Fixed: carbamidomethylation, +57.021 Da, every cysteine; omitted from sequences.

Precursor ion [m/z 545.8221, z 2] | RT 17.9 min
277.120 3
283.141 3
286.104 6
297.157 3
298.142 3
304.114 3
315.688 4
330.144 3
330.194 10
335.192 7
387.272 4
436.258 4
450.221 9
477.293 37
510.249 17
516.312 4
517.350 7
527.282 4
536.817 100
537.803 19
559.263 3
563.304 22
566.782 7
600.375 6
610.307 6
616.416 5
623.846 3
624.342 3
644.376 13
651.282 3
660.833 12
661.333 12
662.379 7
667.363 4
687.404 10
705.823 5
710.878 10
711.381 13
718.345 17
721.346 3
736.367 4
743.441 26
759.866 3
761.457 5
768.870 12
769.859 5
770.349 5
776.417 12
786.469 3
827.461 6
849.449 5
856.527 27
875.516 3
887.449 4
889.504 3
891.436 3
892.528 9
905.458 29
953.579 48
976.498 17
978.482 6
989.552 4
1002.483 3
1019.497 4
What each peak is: 330.194 b3-H2O; 387.272 y3; 477.293 y8 2+; 516.312 y4; 536.817 prec-H2O 2+; 644.376 y5; 743.441 y6; 856.527 y7; 953.579 y8
Possible sequences: {"HPLVQEVIR": "99%"}
Formula: C49H83N15O13 | Theoretical neutral mass: 1089.6295 Da | Precursor error: +0.2 ppm | Explained intensity: 41% | Backbone bonds with an ion: 6 of 8 | Protein's organism: Myxococcus xanthus | Precursor neutral mass: 1089.630 Da | Residues whose order the peaks leave open: V7-R9
Apparently also in the isolation window: LAENVLDSTK, 2+, precursor 545.29. Ions: 335.192 y3; 450.221 y4; 527.282 b5; 563.304 y5; 776.417 y7; 905.458 y8; 976.498 y9

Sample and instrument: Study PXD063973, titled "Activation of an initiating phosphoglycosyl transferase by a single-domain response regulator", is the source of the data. Organism of origin: Myxococcus xanthus DK 1622. Experimental condition: strain: DK1622 background; material: cells. The digest was prepared with trypsin. Instrument and fragmentation method: Orbitrap Exploris 480, HCD.